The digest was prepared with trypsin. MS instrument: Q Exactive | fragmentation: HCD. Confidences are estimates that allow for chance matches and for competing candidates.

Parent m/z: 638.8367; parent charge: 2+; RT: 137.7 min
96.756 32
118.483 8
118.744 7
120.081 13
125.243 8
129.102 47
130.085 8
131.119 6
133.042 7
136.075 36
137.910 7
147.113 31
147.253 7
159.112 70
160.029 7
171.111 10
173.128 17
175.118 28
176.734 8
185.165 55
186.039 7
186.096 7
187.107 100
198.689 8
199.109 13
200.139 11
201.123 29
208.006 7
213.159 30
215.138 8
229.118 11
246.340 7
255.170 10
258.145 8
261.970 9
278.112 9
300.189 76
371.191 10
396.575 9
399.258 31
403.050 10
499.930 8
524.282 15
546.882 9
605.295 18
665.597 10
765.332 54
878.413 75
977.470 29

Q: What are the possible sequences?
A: SVLVLC[+57.0215]TGNSAR
P(correct): 99%
Lower-ranked matches: nothing close

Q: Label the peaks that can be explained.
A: [(133.042, "immonium C(cam)"), (159.112, "a2"), (175.118, "y1"), (185.165, "int VL-CO"), (187.107, "b2"), (213.159, "int VL"), (300.189, "b3"), (399.258, "b4"), (605.295, "y6"), (765.332, "y7"), (878.413, "y8"), (977.470, "y9")]

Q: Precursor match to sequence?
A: Calculated m/z: 638.8375; error: -1.3 ppm.

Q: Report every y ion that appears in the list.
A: y1, y6, y7, y8 and y9.